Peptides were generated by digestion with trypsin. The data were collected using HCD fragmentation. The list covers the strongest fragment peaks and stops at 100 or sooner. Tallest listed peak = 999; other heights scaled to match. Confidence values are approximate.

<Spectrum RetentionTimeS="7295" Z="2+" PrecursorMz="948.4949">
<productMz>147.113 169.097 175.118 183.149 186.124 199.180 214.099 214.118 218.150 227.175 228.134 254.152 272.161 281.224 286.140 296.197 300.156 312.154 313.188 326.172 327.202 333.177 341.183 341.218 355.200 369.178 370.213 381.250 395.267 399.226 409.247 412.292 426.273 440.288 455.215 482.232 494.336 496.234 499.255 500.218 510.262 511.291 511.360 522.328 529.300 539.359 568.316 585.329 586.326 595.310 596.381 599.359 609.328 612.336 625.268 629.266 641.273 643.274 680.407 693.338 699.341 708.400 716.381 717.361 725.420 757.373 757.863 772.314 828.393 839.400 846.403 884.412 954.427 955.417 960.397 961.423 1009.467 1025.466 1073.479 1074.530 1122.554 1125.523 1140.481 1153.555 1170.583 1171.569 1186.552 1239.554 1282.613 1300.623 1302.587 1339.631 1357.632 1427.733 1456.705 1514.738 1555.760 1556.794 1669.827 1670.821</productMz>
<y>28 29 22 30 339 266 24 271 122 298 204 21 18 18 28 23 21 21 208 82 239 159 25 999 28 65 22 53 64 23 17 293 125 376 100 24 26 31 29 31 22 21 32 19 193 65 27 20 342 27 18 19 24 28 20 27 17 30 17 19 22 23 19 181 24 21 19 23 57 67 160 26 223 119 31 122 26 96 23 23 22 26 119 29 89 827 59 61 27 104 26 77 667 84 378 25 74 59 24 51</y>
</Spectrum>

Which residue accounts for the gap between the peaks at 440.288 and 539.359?
Gap 99.071: valine (V), residue mass 99.068.

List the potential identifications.
IINVVGEPIDEMGPVN(+0.98)AK
Posterior probability: 0.99
Alternative assignments: nothing close

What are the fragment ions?
147.11 y1; 186.12 int NV-CO; 199.18 a2; 214.12 int NV; 218.15 y2; 227.18 b2; 228.13 int IN; 254.15 int GPV; 286.14 int VGE; 312.15 int PVN(+0.98); 313.19 int NVV; 326.17 int PID; 327.20 int INV; 333.18 y3; 341.22 b3; 369.18 int GPVN(+0.98); 412.29 a4; 426.27 int INVV; 440.29 b4; 455.22 int EPID; 511.36 a5; 522.33 b5-NH3; 529.30 y5; 539.36 b5; 586.33 y6; 596.38 b6; 643.27 int PIDEMG; 708.40 b7-NH3; 717.36 y7; 725.42 b7; 828.39 y8-H2O; 846.40 y8; 961.42 y9; 1074.53 y10; 1153.56 y11-H2O; 1171.57 y11; 1282.61 y12-H2O; 1300.62 y12; 1339.63 y13-H2O; 1357.63 y13; 1456.71 y14; 1555.76 y15; 1669.83 y16

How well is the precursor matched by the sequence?
The calculated value is m/z 948.4928, and the resulting error is +2.2 ppm.

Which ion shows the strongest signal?
The peak at m/z 341.218 belongs to b3, i.e. the first 3 residues (IIN), charge 1+.